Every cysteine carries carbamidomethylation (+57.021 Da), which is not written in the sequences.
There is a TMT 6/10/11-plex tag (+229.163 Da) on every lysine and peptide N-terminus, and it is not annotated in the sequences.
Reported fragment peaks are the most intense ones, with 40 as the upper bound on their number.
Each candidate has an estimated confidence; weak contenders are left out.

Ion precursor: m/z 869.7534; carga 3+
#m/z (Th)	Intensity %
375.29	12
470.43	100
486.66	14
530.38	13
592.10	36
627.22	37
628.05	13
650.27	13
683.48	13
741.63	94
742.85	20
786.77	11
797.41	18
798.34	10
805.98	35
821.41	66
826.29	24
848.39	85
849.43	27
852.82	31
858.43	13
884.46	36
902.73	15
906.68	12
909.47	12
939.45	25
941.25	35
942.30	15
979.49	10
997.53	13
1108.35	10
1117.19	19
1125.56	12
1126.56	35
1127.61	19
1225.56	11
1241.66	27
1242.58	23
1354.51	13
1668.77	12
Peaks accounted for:
375.29: y3 +SIR
650.27: y5 +CD
797.41: y6 +F
997.53: y8 +EA
1126.56: y9 +E
1241.66: y10 +D
1354.51: y11 +L
1668.77: y14 +WGA
939.45: b8
470.43: b8++
1125.56: b9 +W
592.10: b10++ +G
627.22: b11++ +A
741.63: b13++ +LD
805.98: b14++ +E
1117.19: b19++
979.49: b17++ or y8-H2O
798.34: y6 isotope
1127.61: y9 isotope
1242.58: y10 isotope
Suggested sequence: RPGAAAADWGALDEEAFCDSIR
Chance of being right: 90%
Molecular formula: C109[13C]4H172N31[15N]O37S
Calculated mass: 2606.2386 Da
Bonds covered: 10 of 21
Protein match: Hydrolase (PAPYR_455, A0ABQ8UVR1)
Measured neutral mass: 2606.238 Da
Stretches of unproven order: R1-D8, E15-A16, C18-D19, S20-R22

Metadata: Derived from Paratrimastix pyriformis. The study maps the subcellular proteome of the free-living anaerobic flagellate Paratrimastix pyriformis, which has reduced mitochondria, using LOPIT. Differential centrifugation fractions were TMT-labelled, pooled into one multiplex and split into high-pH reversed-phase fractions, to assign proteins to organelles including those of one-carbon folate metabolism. Experimental condition: material: cells; tmt channels: differential centrifugation subcellular fractions (LOPIT). Proteins were digested with trypsin. Instrument: Orbitrap Fusion; fragmentation: CID. MS2 resolution: low (0.5 m/z tolerance).